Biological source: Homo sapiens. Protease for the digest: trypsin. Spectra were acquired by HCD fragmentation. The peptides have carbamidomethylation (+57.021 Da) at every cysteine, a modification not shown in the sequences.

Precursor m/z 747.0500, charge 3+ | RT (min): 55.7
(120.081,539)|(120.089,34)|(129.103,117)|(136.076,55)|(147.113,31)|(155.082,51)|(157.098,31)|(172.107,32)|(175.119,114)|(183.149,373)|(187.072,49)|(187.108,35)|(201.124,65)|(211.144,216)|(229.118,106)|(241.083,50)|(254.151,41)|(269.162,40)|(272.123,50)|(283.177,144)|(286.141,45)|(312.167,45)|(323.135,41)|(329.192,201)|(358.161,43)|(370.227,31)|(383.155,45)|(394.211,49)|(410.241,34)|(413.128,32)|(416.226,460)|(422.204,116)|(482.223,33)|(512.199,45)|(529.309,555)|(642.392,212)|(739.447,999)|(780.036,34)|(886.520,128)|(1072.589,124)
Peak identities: 175.119 y1, 329.192 y3, 416.226 y4, 529.309 y5, 642.392 y6, 739.447 y7, 370.227 y7++, 886.520 y8, 1072.589 y10, 272.123 b3, 312.167 y3-NH3, 383.155 b4-H2O, 512.199 b5-H2O, 129.103 internal GV-CO, 155.082 internal GP, 157.098 internal GV, 183.149 internal PI-CO, 187.072 internal Q(deam)G, 201.124 internal IS, 211.144 internal PI, 229.118 internal VE, 254.151 internal PGV, 286.141 internal VQ(deam)G, 358.161 internal VEE, 410.241 internal PGVVG, 120.081 imm(F)
Putative peptide: GDVEEVQ(deam)GPGVVGEFPIISPGR
How sure: fair, 75%
Also possible: GDVEEVQGPGVVGEFPIISPGR with an M+1 precursor, speculative, 15%
Deamidation and a 13C precursor both add about 1 Da.
Source protein: F-box only protein 3 (FBXO3, Q9UK99); Position in protein: 338-359; Species: Homo sapiens; Neutral mass: 2238.128 Da